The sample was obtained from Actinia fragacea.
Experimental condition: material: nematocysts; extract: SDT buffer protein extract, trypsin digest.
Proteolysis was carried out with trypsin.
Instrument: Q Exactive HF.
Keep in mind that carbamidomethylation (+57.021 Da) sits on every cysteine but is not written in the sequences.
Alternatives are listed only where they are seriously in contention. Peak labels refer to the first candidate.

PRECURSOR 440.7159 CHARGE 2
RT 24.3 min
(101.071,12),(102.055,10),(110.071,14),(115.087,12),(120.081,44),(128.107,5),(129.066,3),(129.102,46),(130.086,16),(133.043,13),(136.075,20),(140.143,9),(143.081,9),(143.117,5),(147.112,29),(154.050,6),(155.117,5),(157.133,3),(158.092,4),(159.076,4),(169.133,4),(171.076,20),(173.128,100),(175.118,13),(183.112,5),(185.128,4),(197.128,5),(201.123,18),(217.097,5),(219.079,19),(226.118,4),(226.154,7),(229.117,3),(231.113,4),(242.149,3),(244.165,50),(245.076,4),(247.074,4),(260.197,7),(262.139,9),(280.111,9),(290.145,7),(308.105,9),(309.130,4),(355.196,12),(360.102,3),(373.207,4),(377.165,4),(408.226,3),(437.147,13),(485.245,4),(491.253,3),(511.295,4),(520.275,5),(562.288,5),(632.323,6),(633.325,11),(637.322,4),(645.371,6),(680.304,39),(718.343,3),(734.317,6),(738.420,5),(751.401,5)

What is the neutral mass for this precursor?
Neutral mass = 2 × (m/z − 1.00728) = 879.417 Da.

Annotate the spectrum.
147.112 = y1 | 244.165 = y2 | 373.207 = y3 | 520.275 = y4 | 680.304 = y5 | 201.123 = b2 | 734.317 = b6 | 129.102 = y1-H2O | 130.086 = y1-NH3 | 226.154 = y2-H2O | 355.196 = y3-H2O | 183.112 = b2-H2O | 173.128 = a2 | 280.111 = CF-CO internal | 308.105 = CF internal | 437.147 = CFE internal | 102.055 = E immonium | 120.081 = F immonium | 133.043 = C(cam) immonium

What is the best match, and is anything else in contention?
TVCFEPK - 0.99

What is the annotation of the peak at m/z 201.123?
Ion b2 is the peak at m/z 201.123: the first 2 residues (TV), charge 1+.

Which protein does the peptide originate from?
Uncharacterized protein LOC116303202 (LOC116303202, A0A6P8INZ5, Actinia tenebrosa), residues 51 to 57.

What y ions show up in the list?
y1, y2, y3, y4 and y5.